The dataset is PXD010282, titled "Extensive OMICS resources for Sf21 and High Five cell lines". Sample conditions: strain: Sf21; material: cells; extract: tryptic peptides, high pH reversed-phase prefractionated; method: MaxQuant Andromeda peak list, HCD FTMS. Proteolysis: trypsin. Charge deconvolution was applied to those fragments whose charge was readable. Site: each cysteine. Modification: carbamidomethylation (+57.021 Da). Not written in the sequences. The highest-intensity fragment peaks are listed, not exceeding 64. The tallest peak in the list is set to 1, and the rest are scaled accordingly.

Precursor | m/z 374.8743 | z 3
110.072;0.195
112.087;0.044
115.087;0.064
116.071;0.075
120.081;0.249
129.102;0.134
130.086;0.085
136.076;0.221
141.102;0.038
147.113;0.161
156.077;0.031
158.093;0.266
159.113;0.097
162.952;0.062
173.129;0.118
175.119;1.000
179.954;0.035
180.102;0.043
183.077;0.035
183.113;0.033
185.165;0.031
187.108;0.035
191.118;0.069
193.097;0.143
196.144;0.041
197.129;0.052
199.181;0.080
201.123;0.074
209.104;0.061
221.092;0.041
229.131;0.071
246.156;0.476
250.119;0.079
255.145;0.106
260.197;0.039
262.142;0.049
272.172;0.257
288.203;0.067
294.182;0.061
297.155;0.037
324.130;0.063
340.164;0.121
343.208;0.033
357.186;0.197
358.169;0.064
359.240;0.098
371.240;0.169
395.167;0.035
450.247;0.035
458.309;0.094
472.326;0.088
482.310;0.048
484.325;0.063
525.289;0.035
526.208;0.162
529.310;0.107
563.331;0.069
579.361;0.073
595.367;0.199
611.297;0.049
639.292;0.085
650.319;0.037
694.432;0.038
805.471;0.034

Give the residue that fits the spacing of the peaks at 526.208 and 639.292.
Observed difference: 113.084. Matching residue: leucine or isoleucine (L/I). Residue mass: 113.084.

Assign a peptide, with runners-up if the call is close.
MAHADIIVPR, firm

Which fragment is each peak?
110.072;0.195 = immonium H
112.087;0.044 = immonium R-NH3
115.087;0.064 = ?
116.071;0.075 = ?
120.081;0.249 = ?
129.102;0.134 = ?
130.086;0.085 = ?
136.076;0.221 = ?
141.102;0.038 = ?
147.113;0.161 = ?
156.077;0.031 = ?
158.093;0.266 = y1-NH3+
159.113;0.097 = ?
162.952;0.062 = ?
173.129;0.118 = ?
175.119;1.000 = y1+
179.954;0.035 = ?
180.102;0.043 = ?
183.077;0.035 = ?
183.113;0.033 = ?
185.165;0.031 = ?
187.108;0.035 = ?
191.118;0.069 = ?
193.097;0.143 = ?
196.144;0.041 = ?
197.129;0.052 = ?
199.181;0.080 = ?
201.123;0.074 = ?
209.104;0.061 = ?
221.092;0.041 = ?
229.131;0.071 = ?
246.156;0.476 = ?
250.119;0.079 = ?
255.145;0.106 = y2-NH3+
260.197;0.039 = ?
262.142;0.049 = ?
272.172;0.257 = y2+
288.203;0.067 = ?
294.182;0.061 = ?
297.155;0.037 = ?
324.130;0.063 = internal HAD
340.164;0.121 = ?
343.208;0.033 = ?
357.186;0.197 = ?
358.169;0.064 = ?
359.240;0.098 = ?
371.240;0.169 = y3+
395.167;0.035 = internal AHAD
450.247;0.035 = ?
458.309;0.094 = ?
472.326;0.088 = ?
482.310;0.048 = ?
484.325;0.063 = y4+
525.289;0.035 = ?
526.208;0.162 = b5+
529.310;0.107 = ?
563.331;0.069 = ?
579.361;0.073 = ?
595.367;0.199 = ?
611.297;0.049 = a6+
639.292;0.085 = b6+
650.319;0.037 = ?
694.432;0.038 = ?
805.471;0.034 = ?

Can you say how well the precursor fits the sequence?
That is an error of -0.4 ppm, since the calculated m/z is 374.8745.

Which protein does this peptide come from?
Uridine kinase (LOC118272745, A0A9R0DLR8, Spodoptera frugiperda), residues 290 to 299; the same sequence is also encoded elsewhere (other genes: 3).